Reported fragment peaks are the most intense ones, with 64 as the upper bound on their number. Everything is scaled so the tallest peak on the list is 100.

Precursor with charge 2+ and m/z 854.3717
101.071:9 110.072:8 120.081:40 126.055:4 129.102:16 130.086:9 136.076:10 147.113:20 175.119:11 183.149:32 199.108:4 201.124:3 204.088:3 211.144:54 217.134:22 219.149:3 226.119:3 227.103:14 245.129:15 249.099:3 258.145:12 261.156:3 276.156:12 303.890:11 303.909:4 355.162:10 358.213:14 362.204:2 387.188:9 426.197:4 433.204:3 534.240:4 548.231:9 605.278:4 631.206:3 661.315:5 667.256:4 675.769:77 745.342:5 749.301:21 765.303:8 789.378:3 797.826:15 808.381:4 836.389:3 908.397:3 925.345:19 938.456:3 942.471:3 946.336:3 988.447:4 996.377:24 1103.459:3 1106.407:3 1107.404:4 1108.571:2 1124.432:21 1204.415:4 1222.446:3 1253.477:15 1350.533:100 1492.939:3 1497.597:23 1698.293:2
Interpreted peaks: 101.071 Imm-Q, 120.081 Imm-F, 129.102 y1-H2O, 130.086 y1-NH3, 147.113 y1, 183.149 a2, 199.108 int PE-CO, 211.144 b2, 217.134 int PF-CO, 227.103 int PE, 245.129 int PF, 258.145 y2-H2O, 276.156 y2, 355.162 int PEQ, 358.213 b3, 387.188 y3-H2O, 426.197 int PEQA, 534.240 y4, 605.278 y5, 667.256 y11-NH3++, 675.769 y11++, 749.301 y12++, 765.303 y6, 797.826 y13++, 925.345 y7, 996.377 y8, 1103.459 b9, 1107.404 y9-NH3, 1124.432 y9, 1253.477 y10, 1350.533 y11, 1497.597 y12
Proposed sequence: LPFPEQAC[Carbamidomethyl]C[Carbamidomethyl]AEEEK
Probability: 99%
Modifications: carbamidomethylation on C8 and carbamidomethylation on C9
Molecular formula: C72H110N18O26S2
Calculated monoisotopic mass: 1706.7280 Da
Cleavages seen: 12 of 13
Observed mass: 1706.729 Da

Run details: The biological source of the sample is Homo sapiens. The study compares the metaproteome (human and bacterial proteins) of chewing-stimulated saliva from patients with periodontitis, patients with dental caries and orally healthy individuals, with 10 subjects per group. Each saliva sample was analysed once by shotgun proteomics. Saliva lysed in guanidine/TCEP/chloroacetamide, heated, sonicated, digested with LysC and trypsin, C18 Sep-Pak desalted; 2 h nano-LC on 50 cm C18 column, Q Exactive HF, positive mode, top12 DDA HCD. Sample details: material: stimulated saliva; extract: LysC and trypsin digest; method: nano-LC C18 reversed phase, Q Exactive HF, top12 DDA HCD. MS2 fragmentation method: HCD.